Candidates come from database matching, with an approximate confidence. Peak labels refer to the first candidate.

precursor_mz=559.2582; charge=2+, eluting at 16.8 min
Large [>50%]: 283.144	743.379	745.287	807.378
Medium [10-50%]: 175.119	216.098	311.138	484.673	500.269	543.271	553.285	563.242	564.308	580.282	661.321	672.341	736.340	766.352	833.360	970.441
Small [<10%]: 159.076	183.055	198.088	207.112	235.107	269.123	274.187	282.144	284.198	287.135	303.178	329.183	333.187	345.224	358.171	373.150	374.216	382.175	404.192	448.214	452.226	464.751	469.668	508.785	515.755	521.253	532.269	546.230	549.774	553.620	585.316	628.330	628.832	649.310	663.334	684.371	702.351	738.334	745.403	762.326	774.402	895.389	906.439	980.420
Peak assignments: 159.08 internal-AS, 175.12 y1, 198.09 internal-SQ-18, 207.11 internal-YA-28, 216.10 internal-SQ, 235.11 internal-YA, 269.12 internal-ASQ-18, 283.14 a2, 287.14 internal-ASQ, 303.18 y2, 311.14 b2, 374.22 y3, 382.18 b3, 404.19 y7^2, 521.25 y4, 649.31 y5, 672.34 y6-64, 736.34 y6, 743.38 y7-64, 807.38 y7, 906.44 y8-64, 970.44 y8
Sequence: FYASQM(ox)AQR (0.99)
Modified residues: oxidation on M6; Molecular formula: C48H72N14O15S; Monoisotopic mass: 1116.5022 Da; Share of listed intensity explained: 58%; Bond coverage: 8 of 8; Protein match: Insulin-like growth factor 2 mRNA-binding protein 1 (IGF2BP1, Q9NZI8); Observed mass: 1116.502 Da; Stretches of unproven order: none

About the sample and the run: Species sampled: Homo sapiens. Experimental condition: run type: fraction series; strain: Jurkat; material: cell lysate; extract: ubiquitinated peptides (COFRADIC enrichment); method: Q Exactive. The peptide ions were fragmented by HCD.